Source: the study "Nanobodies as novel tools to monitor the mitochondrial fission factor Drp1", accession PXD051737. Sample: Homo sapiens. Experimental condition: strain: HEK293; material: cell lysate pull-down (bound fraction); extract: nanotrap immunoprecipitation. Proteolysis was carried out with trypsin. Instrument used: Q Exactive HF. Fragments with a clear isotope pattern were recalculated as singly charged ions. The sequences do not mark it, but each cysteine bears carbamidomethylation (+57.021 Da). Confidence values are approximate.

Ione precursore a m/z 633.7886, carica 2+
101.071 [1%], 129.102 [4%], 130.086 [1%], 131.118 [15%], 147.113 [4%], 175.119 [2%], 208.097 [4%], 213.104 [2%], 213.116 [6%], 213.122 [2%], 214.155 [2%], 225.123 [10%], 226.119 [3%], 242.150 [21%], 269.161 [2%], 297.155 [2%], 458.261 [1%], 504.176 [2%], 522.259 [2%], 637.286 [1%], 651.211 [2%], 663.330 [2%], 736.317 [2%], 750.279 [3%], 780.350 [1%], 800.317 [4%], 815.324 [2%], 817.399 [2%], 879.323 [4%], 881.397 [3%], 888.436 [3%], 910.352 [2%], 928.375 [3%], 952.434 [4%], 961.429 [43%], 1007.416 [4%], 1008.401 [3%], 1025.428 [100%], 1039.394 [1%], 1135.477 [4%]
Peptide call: IQPQM[Dioxidation]DM[Oxidation]VEK
Confidence: 0.90
Competing matches: -
Monoisotopic mass: 1265.5632 Da; Precursor error: -0.4 ppm; Explained intensity: 79%; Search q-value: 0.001; From protein: Ketosamine-3-kinase (FN3KRP, Q9HA64); Species: Homo sapiens; Precursor neutral mass: 1265.563 Da; Stretches of unproven order: I1-Q2, M7-E9
Interpreted peaks: 101.071 (immonium Q), 129.102 (y(1)-H2O+), 130.086 (y(1)-NH3+), 147.113 (y(1)+), 214.155 (a(2)+), 225.123 (b(2)-NH3+), 226.119 (internal-QP), 242.150 (b(2)+), 458.261 (y(4)-CH4SO+), 504.176 (internal-PQM[Dioxidation]D), 522.259 (y(4)+), 637.286 (y(5)+), 651.211 (internal-PQM[Dioxidation]DM[Oxidation]), 736.317 (y(6)-CH4SO+), 750.279 (internal-PQM[Dioxidation]DM[Oxidation]V), 800.317 (y(6)+), 928.375 (y(7)+), 961.429 (y(8)-CH4SO+), 1007.416 (y(8)-H2O+), 1008.401 (y(8)-NH3+), 1025.428 (y(8)+), 1135.477 (y(9)-H2O+)